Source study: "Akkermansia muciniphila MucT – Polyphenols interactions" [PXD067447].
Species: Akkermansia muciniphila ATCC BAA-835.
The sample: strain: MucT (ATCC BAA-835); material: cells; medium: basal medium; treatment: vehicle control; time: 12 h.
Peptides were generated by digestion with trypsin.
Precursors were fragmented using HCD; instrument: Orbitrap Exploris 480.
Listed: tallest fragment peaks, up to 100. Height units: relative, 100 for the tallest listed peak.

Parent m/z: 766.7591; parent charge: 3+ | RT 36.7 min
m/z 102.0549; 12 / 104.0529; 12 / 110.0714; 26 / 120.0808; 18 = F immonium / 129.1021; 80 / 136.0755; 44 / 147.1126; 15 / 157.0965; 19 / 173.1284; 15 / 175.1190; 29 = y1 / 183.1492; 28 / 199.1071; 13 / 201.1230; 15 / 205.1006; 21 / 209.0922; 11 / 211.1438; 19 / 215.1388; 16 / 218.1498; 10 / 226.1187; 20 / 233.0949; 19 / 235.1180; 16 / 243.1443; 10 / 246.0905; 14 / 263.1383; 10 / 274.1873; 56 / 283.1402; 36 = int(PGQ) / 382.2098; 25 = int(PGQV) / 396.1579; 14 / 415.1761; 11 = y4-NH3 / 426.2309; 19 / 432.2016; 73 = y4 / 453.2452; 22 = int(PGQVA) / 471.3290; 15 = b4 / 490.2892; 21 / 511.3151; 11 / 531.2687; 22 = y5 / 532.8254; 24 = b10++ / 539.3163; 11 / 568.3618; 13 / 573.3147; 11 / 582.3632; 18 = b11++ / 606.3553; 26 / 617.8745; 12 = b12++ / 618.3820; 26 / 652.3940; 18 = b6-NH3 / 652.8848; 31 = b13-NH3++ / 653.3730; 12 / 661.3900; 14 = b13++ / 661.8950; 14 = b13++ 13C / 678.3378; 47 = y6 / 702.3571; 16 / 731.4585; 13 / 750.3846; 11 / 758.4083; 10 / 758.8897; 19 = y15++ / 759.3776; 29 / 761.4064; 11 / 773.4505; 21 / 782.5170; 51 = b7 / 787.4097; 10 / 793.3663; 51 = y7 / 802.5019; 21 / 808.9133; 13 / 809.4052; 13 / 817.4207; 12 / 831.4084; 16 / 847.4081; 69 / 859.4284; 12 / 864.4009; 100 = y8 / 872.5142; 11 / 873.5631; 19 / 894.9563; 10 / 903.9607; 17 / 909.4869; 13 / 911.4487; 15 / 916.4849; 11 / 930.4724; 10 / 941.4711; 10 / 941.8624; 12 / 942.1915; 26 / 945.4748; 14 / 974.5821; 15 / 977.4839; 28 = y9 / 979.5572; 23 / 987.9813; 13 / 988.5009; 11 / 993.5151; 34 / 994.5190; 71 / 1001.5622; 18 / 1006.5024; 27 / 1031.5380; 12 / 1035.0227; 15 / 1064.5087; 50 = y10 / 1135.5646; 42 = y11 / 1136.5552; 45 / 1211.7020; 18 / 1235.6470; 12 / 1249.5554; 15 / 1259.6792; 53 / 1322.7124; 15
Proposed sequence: KTKLPTIPGQVASIADFVPGCR (0.99)
Modifications: none
Error: -0.5 ppm
Matched intensity: 34%
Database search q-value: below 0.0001
Precursor neutral mass: 2297.255 Da
Stretches of unproven order: K1-L4, P5-I7, P8-Q10, P19-C21